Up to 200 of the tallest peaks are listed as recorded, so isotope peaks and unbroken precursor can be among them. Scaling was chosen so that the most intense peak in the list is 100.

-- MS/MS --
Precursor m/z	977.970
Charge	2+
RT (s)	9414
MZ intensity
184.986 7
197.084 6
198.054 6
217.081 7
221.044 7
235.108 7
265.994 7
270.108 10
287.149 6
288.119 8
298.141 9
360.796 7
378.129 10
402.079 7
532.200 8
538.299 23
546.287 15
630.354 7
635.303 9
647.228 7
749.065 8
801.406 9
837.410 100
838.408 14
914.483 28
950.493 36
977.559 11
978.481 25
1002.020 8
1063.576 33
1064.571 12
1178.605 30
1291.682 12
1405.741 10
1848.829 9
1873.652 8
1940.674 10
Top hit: ATDFDNLDLLPSDLSYR
Probability: 99%
Modified residues: none
Elemental formula: C86H131N21O31
Intensity explained: 60%
Bond coverage: 8 of 16
Source protein: ATPase, ParA family (CT0883, Q8KE10)
Residues: 74-90
Protein's organism: Chlorobaculum tepidum
Residues whose order the peaks leave open: A1-D3, F4-D5, P11-D13, L14-R17
Peak labels:
538.299  y4
837.410  y7
950.493  y8
1063.576  y9
1178.605  y10
1291.682  y11
1405.741  y12
288.119  b3
270.108  b3-H2O
532.200  b5-H2O
647.228  b6-NH3
217.081  int(TD)
378.129  int(DFD)
838.408  y7 isotope
1064.571  y9 isotope

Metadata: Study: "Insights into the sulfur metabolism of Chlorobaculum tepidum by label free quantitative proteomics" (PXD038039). The sample was obtained from Chlorobaculum tepidum TLS. Conditions of this sample: material: whole cell lysate; time: 40 hours post incubation. Protein digestion was performed with trypsin. Precursors were fragmented using HCD.